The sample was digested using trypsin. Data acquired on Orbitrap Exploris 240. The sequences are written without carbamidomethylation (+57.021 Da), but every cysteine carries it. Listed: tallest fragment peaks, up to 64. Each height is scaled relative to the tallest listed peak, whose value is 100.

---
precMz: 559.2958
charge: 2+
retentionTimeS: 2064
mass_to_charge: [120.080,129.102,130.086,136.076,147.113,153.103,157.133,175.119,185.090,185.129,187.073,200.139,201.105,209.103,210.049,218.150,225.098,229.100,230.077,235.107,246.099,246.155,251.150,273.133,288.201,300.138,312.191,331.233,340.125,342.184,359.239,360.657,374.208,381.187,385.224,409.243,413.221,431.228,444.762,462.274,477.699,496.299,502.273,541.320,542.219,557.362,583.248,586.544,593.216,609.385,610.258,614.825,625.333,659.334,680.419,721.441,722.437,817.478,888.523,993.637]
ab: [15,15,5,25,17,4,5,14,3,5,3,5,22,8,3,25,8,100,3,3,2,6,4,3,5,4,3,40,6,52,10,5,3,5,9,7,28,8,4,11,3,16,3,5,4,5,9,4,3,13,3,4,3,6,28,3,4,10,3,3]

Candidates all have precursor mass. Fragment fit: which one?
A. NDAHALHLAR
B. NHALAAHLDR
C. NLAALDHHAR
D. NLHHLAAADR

The answer is A, NDAHALHLAR. Series b and y, matched ions: 12 for A, 2 for B, 3 for C and 2 for D.

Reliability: firm
Labelled peaks:
175.12: y1
246.16: y2
359.24: y3
496.30: y4
609.39: y5
680.42: y6
817.48: y7
409.24: y7 2+
888.52: y8
444.76: y8 2+
502.27: y9 2+
230.08: b2